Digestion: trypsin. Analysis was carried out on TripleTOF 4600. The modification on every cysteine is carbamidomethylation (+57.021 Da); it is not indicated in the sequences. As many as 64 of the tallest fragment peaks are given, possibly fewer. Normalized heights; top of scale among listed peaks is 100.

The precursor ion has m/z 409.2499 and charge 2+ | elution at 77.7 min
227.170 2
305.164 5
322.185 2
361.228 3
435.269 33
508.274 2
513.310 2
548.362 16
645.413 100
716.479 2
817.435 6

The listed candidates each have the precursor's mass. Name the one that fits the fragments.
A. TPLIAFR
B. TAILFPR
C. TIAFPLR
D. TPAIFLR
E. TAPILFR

Answer: E (TAPILFR).

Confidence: 0.99
Interpreted peaks: 322.185: y2 +FR | 435.269: y3 +L | 548.362: y4 +I | 645.413: y5 +P | 305.164: y2-17